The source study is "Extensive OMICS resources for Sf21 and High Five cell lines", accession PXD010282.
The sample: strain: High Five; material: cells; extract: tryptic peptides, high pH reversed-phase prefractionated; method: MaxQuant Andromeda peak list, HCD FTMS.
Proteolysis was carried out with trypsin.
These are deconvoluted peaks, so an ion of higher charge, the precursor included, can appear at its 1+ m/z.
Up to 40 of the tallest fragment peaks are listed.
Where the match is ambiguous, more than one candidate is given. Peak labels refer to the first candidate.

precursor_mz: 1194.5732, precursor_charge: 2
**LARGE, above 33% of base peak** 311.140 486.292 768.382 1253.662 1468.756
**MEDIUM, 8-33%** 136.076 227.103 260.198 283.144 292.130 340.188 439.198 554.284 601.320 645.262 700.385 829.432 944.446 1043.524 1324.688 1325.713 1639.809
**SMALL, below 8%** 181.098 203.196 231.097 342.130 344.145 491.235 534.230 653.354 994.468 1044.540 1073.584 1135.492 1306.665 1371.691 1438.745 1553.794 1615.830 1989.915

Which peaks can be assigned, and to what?
136.08 -> Y immonium; 227.10 -> internal PE; 260.20 -> y2; 283.14 -> a2; 292.13 -> internal YQ; 311.14 -> b2; 340.19 -> internal PEI; 342.13 -> internal DPE; 344.15 -> internal VDE; 439.20 -> internal FYQ; 486.29 -> y4; 554.28 -> internal PIVDE; 601.32 -> y5; 653.35 -> internal PIVDEV; 700.39 -> y6; 768.38 -> y14-NH3^2+; 829.43 -> y7; 944.45 -> y8; 1043.52 -> y9; 1135.49 -> b9; 1253.66 -> y11; 1324.69 -> y12; 1438.75 -> y13; 1639.81 -> y15

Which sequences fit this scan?
YFYQFSNNAPIVDEVDPEIK (high)

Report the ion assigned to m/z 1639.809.
The signal at m/z 1639.809 is annotated y15: the last 15 residues (SNNAPIVDEVDPEIK), charge 1+.

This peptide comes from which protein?
Fatty-acid amide hydrolase 2-B (LOC113492604, A0A7E5VCC2, Trichoplusia ni), residues 311 to 330.